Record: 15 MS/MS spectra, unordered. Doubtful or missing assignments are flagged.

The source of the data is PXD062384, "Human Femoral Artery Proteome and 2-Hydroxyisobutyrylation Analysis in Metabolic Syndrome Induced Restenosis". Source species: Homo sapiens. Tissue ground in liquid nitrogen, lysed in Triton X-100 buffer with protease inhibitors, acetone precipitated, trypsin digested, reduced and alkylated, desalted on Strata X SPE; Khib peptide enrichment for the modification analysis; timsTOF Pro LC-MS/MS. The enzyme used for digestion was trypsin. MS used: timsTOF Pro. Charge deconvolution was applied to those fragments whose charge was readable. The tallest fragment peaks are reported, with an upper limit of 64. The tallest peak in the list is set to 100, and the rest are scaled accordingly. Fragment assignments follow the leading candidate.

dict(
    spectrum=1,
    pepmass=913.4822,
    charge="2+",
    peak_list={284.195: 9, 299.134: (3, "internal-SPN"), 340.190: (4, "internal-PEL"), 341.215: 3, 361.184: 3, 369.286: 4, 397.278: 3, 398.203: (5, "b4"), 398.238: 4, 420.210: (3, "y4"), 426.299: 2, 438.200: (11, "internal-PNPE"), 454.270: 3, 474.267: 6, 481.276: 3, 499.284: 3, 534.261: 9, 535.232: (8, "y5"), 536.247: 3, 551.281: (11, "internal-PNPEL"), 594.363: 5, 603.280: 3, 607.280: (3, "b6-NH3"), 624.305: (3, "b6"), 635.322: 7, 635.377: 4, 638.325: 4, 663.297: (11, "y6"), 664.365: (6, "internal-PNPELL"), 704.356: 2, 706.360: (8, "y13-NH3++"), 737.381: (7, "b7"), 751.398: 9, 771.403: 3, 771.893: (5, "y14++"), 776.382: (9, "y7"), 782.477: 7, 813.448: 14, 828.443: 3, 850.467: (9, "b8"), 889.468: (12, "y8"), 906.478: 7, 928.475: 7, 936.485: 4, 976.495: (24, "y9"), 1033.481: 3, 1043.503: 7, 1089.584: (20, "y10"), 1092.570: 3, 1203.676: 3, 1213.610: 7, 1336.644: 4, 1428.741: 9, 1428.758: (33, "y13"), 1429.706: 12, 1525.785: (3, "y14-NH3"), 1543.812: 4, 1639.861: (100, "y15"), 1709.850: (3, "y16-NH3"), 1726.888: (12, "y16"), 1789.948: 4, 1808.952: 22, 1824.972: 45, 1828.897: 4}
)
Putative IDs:
1. VSPNPELLSLLQN[Deamidated]SEGK (prob. 0.75)
2. VSPNPELLSLLQ[Deamidated]NSEGK (prob. 0.25)
The doubt is over which residue is modified.
Measured neutral mass: 1824.950 Da

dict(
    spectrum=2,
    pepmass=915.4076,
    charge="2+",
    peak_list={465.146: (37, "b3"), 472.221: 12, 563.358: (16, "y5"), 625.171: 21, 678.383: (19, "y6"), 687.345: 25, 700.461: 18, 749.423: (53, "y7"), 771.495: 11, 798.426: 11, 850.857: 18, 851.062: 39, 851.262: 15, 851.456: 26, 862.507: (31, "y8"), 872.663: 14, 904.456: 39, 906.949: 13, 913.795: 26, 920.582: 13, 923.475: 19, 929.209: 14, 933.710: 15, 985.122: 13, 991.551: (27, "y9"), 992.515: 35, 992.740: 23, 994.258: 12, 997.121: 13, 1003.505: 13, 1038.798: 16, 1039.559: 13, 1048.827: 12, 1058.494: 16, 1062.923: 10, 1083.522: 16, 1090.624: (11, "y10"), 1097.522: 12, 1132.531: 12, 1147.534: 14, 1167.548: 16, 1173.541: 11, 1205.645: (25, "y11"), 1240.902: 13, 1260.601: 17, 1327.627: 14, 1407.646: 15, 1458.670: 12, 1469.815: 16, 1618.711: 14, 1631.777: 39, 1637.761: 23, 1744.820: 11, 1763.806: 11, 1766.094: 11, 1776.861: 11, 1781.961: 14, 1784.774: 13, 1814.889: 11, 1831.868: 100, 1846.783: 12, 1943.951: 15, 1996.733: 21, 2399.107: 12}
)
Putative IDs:
1. C[Cysteinyl]ELC[Carbamidomethyl]DVELADLGFVK (prob. 0.85)
Calculated monoisotopic mass: 1828.8045 Da | Measured neutral mass: 1828.801 Da

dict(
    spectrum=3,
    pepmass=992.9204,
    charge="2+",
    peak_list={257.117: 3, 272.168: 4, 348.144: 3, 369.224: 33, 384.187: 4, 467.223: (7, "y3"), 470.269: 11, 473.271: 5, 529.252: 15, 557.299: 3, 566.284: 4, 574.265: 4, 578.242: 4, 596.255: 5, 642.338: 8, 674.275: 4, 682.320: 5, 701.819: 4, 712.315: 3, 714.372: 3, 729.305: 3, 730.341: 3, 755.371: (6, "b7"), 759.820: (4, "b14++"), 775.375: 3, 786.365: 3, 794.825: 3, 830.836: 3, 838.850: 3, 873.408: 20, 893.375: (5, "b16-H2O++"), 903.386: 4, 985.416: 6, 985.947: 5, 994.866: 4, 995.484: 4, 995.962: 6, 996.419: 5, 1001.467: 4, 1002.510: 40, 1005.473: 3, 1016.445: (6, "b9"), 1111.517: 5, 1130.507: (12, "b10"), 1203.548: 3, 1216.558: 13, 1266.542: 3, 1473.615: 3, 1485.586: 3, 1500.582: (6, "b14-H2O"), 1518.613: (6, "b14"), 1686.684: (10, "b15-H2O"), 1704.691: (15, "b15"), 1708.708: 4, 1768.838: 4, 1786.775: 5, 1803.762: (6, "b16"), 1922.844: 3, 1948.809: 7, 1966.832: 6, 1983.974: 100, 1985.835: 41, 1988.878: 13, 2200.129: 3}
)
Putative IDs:
1. SHSTQTLTC[Carbamidomethyl]NSDGEWVY (prob. 0.80)
Measured neutral mass: 1983.826 Da

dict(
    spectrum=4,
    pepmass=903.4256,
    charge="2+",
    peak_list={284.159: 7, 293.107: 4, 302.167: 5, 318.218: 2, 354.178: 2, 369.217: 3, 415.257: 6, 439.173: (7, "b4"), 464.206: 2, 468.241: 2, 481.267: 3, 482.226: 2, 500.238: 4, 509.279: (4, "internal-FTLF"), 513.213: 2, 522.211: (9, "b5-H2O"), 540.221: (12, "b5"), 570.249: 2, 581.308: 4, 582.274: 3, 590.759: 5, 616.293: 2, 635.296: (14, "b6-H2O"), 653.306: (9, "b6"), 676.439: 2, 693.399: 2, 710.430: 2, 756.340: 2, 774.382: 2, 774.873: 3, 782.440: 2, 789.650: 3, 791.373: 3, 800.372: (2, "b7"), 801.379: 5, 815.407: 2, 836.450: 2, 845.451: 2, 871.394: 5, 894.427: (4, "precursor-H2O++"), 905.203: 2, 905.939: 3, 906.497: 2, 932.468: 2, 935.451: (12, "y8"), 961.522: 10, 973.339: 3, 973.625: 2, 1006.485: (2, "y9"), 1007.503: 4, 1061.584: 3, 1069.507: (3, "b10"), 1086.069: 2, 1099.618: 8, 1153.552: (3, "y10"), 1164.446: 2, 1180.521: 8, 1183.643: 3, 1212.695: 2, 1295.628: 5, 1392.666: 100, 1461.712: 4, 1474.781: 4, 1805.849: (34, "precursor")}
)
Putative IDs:
1. D[Dehydrated]GHFTLFAPTNEAFEK (prob. 0.35)
Measured neutral mass: 1804.837 Da

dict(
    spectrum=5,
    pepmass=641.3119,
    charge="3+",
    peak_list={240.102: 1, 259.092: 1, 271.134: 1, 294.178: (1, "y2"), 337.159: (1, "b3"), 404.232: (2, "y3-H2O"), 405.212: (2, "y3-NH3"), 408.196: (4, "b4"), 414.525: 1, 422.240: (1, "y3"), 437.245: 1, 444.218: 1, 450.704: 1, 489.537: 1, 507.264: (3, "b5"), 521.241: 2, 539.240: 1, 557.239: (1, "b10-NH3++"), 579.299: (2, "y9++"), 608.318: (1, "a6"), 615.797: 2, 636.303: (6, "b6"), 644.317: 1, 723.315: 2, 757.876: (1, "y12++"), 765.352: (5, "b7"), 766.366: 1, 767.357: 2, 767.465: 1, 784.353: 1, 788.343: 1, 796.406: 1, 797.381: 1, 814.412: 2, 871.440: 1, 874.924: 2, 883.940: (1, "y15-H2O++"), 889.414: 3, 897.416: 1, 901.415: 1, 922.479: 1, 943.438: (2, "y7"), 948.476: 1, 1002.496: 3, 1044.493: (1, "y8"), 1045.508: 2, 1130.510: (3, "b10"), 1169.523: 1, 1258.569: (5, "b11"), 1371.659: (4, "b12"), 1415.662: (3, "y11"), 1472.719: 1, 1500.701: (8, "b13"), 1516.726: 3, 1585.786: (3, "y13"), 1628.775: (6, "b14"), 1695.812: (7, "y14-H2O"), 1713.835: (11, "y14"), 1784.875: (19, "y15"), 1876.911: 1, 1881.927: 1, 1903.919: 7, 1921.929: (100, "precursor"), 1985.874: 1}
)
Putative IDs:
1. HAQAVEELTEQLEQFK + a sodium ion in place of a proton (+21.982 Da) (site open) (prob. 0.90)
Measured neutral mass: 1920.914 Da

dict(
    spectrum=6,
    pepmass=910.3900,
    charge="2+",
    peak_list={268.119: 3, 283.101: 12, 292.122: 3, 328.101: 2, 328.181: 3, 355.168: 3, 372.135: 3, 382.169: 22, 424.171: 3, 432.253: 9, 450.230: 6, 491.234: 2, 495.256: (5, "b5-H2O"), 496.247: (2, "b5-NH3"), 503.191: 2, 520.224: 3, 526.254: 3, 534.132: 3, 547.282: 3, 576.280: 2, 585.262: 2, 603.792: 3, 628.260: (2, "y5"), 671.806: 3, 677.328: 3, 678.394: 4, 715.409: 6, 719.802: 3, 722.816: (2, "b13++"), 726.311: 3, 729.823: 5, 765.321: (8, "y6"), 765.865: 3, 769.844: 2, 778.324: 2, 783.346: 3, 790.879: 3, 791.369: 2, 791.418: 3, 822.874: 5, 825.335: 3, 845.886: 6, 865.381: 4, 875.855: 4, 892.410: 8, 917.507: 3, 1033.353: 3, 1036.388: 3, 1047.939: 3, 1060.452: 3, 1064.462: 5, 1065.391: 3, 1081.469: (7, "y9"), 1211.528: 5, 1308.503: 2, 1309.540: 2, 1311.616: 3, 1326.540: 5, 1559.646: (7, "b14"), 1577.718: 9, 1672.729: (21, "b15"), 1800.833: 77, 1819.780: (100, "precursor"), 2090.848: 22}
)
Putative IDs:
1. DGQVIN[Ammonia-loss]ETSQHHDDLE (prob. 0.35)
Measured neutral mass: 1818.765 Da

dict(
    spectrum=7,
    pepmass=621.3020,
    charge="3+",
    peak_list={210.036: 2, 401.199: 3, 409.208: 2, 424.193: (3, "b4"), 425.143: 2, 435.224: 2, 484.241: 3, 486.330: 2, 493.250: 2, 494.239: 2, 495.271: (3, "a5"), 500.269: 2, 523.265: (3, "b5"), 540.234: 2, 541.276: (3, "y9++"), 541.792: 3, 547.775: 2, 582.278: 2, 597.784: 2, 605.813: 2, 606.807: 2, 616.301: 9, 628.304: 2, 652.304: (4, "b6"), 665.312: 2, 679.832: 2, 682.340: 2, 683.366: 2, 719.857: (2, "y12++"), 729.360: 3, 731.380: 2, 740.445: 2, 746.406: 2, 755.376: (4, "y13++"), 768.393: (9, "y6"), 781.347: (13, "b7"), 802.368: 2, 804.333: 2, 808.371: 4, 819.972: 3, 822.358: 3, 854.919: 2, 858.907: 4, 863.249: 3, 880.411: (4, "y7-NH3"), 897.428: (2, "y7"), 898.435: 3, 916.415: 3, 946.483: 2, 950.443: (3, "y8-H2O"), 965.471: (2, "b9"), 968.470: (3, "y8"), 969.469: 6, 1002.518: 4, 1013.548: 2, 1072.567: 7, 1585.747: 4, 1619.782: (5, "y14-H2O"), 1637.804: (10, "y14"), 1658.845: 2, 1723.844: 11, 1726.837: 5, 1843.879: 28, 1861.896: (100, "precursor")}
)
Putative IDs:
1. HSQAVEELAEQLEQTK with a sodium ion in place of a proton (+21.982 Da); the site is not settled (prob. 0.90)
Measured neutral mass: 1860.884 Da

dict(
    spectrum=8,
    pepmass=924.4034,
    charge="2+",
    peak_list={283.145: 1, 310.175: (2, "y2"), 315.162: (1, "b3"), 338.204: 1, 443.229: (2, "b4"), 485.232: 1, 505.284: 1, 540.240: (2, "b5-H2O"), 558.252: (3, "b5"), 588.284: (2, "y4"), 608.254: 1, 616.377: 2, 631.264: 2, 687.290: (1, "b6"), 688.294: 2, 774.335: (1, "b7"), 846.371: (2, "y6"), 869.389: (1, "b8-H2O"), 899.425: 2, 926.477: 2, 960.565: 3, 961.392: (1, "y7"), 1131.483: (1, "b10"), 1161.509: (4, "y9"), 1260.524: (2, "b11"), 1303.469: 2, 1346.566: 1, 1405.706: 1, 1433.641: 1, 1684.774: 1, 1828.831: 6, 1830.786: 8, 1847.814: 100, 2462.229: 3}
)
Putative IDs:
1. AKDQN[Deamidated]ESLDEEMFYK (prob. 0.95)
Calculated monoisotopic mass: 1846.7931 Da | Measured neutral mass: 1846.792 Da

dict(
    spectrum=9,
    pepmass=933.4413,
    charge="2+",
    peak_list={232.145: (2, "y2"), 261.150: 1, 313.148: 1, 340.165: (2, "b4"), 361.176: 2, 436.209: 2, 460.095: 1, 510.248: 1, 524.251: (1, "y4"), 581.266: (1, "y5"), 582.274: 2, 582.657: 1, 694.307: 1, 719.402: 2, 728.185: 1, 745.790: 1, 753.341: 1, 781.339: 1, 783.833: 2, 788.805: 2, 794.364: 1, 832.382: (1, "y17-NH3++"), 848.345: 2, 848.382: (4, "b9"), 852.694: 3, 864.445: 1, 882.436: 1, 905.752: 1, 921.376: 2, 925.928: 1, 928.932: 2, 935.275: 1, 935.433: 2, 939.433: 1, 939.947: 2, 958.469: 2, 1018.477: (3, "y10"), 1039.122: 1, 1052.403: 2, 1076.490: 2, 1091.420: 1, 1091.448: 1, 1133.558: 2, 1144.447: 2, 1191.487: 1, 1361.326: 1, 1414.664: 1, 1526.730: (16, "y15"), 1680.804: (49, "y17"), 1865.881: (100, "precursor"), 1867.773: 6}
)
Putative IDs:
1. GQPGP[Oxidation]P[Oxidation]GPQGPP[Oxidation]GIGYEGR (prob. 0.15)
2. GQPGPP[Oxidation]GP[Oxidation]QGPP[Oxidation]GIGYEGR (prob. 0.10)
The doubt is over which residue is modified.
Measured neutral mass: 1864.868 Da

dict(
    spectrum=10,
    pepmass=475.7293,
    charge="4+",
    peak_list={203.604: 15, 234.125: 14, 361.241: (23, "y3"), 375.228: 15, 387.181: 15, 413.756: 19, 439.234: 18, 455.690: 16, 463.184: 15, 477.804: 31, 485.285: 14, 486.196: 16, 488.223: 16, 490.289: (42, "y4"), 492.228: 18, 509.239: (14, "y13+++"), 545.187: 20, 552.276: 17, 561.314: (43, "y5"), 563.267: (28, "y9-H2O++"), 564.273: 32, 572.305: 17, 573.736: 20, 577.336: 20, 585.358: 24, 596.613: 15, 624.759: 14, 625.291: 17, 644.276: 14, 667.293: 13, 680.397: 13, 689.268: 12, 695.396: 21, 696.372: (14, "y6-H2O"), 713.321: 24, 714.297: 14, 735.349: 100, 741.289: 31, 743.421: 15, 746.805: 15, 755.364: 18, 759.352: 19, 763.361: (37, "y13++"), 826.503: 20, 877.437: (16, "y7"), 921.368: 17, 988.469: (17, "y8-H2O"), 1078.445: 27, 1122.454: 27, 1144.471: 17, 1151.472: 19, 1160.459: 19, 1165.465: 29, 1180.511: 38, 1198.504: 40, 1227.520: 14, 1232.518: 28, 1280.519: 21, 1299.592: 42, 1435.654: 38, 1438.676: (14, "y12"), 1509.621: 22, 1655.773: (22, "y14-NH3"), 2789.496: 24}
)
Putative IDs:
1. LNFSHGTHEYH[Oxidation]AETIK (prob. 0.35)
Measured neutral mass: 1898.888 Da

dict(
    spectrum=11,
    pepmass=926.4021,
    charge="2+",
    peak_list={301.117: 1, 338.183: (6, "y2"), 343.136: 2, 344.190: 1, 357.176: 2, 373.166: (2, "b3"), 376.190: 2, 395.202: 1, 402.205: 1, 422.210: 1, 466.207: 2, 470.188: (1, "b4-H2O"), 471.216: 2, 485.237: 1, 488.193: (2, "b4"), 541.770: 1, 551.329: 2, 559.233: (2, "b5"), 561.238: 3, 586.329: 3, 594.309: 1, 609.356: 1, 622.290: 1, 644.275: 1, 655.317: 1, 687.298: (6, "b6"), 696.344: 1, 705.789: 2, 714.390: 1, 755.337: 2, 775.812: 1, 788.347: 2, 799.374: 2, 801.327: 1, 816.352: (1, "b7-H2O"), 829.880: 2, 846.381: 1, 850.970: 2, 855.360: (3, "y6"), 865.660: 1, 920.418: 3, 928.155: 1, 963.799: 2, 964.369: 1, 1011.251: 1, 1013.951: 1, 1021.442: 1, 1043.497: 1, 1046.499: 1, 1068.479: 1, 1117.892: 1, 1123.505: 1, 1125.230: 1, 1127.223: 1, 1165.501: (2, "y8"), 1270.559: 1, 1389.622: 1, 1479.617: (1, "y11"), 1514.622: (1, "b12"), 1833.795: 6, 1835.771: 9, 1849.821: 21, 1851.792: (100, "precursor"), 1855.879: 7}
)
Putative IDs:
1. EDKDAQFYC[Carbamidomethyl]ELN[Deamidated]YR (prob. 0.50)
Measured neutral mass: 1850.790 Da

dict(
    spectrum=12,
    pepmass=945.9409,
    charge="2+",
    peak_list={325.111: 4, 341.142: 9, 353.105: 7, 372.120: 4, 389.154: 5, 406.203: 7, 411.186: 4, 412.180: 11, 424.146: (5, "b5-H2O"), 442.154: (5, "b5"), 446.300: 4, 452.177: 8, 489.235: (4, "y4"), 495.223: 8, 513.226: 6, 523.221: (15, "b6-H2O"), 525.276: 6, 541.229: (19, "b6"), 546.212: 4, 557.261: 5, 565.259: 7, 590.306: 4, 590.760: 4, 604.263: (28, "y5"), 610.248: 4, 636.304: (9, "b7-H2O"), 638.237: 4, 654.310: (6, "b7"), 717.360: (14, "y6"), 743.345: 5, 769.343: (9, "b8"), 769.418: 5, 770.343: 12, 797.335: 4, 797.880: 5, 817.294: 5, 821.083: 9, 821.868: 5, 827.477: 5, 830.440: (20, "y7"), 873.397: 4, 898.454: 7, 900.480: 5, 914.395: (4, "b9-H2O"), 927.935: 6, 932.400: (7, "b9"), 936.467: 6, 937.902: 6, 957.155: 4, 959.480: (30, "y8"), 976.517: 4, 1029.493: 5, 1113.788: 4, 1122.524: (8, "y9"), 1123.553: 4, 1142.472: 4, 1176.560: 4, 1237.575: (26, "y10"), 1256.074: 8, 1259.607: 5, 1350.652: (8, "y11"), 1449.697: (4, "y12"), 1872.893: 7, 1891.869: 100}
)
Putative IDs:
1. AED[Dehydrated]GSVIDYELIDQDAR (prob. 0.55)
2. AEDGS[Dehydrated]VIDYELIDQDAR (prob. 0.20)
3. AE[Dehydrated]DGSVIDYELIDQDAR (prob. 0.10)
The doubt is over which residue is modified.
Measured neutral mass: 1889.867 Da

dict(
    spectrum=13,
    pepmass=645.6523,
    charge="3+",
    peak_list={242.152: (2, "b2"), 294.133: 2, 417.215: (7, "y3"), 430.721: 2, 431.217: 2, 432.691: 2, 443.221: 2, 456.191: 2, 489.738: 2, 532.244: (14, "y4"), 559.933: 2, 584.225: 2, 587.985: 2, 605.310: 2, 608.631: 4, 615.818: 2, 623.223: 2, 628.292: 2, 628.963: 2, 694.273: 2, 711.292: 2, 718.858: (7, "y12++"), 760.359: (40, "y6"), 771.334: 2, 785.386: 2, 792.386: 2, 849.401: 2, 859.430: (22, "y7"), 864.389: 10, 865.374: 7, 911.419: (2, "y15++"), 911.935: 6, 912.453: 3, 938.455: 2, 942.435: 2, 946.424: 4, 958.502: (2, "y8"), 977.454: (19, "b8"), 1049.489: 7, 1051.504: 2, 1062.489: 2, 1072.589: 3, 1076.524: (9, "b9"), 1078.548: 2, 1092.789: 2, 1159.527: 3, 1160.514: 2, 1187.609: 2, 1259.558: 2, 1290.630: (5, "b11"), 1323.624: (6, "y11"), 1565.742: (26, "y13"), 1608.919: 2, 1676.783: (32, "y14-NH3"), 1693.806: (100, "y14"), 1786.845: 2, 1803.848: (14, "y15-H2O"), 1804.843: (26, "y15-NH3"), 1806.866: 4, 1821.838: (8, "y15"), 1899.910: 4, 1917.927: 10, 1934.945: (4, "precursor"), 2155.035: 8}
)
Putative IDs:
1. LQQELDDLVVDLDNQR with a sodium ion in place of a proton (+21.982 Da); the site is not settled (prob. 0.90)
Measured neutral mass: 1933.935 Da

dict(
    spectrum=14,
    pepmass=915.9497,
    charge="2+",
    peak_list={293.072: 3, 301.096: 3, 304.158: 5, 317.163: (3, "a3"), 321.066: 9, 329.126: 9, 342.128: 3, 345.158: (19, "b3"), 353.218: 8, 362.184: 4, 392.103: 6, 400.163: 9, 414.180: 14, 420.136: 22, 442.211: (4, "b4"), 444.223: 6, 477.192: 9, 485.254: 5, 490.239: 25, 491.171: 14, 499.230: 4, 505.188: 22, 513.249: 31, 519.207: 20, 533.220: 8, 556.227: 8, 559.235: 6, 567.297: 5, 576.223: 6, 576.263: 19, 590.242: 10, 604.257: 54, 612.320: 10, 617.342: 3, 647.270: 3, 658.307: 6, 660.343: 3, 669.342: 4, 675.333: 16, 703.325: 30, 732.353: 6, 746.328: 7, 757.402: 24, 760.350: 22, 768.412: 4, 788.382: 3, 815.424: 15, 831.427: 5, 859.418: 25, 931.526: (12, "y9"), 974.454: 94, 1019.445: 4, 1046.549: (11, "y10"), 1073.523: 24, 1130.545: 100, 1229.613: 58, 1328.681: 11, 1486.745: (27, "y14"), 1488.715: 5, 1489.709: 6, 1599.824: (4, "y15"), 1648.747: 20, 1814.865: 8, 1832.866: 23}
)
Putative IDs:
1. CQLPEDVDPTSVTSALR (prob. 0.55)
Measured neutral mass: 1829.885 Da

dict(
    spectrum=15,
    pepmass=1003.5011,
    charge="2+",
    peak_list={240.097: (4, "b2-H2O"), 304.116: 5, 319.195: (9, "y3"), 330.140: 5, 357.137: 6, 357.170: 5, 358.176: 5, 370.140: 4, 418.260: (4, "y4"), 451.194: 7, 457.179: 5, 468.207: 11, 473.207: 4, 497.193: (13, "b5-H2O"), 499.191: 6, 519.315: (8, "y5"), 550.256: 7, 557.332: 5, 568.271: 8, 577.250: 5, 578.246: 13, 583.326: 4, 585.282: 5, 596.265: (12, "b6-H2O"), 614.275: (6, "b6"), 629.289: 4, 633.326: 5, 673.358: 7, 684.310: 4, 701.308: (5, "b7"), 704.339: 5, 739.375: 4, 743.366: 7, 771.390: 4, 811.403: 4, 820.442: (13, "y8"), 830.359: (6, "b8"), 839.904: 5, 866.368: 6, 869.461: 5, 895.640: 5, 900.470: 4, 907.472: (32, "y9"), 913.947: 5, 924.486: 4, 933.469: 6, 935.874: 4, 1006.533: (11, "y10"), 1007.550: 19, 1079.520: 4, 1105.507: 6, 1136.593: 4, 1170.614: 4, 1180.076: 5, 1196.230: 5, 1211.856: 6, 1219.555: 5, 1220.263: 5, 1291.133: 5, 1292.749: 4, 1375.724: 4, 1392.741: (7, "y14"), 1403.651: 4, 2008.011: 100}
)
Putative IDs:
1. EQAN[Deamidated]AVSEAVVSSVN[Deamidated]TVATK (prob. 0.85)
Calculated monoisotopic mass: 2004.9851 Da | Measured neutral mass: 2004.988 Da